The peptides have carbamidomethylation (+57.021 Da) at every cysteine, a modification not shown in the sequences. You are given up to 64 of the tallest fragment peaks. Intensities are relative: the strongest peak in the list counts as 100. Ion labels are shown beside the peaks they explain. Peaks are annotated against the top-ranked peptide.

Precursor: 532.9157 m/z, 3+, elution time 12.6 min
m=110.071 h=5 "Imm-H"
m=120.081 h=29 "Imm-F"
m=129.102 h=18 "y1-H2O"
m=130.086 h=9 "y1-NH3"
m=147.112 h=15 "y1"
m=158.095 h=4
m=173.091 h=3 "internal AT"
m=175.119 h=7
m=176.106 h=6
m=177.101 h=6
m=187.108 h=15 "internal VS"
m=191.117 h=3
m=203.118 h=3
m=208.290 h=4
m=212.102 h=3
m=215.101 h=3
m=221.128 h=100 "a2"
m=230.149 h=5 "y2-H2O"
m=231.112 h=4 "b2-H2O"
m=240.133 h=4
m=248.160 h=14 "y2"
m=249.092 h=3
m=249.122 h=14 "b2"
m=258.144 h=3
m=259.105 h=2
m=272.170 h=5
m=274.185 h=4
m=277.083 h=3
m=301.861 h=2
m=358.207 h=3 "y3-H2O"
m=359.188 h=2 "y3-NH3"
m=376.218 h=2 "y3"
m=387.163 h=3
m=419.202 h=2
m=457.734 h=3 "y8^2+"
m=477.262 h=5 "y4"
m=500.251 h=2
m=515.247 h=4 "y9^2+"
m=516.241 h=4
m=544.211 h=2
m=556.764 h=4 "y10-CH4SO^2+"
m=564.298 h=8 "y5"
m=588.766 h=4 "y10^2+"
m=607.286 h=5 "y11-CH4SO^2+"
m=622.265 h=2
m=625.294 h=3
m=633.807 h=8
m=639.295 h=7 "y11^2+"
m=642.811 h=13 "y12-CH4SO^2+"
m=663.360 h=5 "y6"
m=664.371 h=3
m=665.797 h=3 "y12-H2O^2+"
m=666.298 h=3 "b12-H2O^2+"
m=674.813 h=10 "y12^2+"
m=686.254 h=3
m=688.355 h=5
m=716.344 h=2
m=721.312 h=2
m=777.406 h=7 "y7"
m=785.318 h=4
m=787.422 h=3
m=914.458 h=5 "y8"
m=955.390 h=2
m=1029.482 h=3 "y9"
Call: TFATM[+15.9949]DHNVSTQTK
Certainty: very strong, 99%
Modifications: oxidation on M5 | Error: +0.2 ppm | Share of listed intensity explained: 74% | Bonds covered: 12 of 13 | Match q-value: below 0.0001 | Observed mass: 1595.725 Da

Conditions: The protease here was trypsin. Which instrument and fragmentation? Q Exactive and HCD.